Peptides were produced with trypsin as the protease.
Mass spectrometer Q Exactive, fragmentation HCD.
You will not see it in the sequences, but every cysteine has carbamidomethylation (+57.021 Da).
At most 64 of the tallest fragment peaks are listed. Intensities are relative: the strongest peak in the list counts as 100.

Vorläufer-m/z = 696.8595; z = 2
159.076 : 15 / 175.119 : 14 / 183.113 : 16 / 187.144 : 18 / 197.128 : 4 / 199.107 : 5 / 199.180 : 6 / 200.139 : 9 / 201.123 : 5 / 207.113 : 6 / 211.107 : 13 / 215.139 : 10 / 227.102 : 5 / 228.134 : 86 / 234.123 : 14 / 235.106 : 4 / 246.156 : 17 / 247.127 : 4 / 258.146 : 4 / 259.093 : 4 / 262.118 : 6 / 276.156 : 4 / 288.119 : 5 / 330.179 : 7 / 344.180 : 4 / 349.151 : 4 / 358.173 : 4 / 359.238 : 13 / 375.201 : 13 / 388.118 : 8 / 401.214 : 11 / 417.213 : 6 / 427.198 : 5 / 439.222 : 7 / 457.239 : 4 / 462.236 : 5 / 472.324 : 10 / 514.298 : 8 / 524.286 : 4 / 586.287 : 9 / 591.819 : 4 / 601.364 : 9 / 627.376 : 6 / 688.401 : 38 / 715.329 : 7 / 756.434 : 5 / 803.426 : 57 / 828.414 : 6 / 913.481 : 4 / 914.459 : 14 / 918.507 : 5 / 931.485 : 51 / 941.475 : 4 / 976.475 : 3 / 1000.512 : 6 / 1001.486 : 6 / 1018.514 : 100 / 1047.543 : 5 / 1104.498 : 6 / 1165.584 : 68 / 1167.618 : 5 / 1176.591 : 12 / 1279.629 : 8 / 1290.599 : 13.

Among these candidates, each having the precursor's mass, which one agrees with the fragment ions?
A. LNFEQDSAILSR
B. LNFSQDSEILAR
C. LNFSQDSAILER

Selected: B, LNFSQDSEILAR.

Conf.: 0.99
Explained peaks: y9+ at 1018.514, b2+ at 228.134, y10+ at 1165.584, y7+ at 803.426, y8+ at 931.485, y6+ at 688.401, y2+ at 246.156, int. NF-CO at 234.123, y1+ at 175.119, y8-NH3+ at 914.459, b2-NH3+ at 211.107, y3+ at 359.238, b3+ at 375.201, y4+ at 472.324, y5+ at 601.364, a2+ at 200.139, y11+ at 1279.629, int. NF at 262.118, int. FS-CO at 207.113, y9-NH3+ at 1001.486, y9-H2O+ at 1000.512, b4+ at 462.236, int. FS at 235.106, y8-H2O+ at 913.481, b3-NH3+ at 358.173, y8-H2O++ at 457.239, int. NFS at 349.151
Probably mixed in: SAEEM[Oxidation]IEFYEK/2 at m/z 696.30, with b2+ at 159.076, y2+ at 276.156, b3+ at 288.119, y3+ at 439.222, y4+ at 586.287, y5+ at 715.329, y6+ at 828.414, y8+ at 1104.498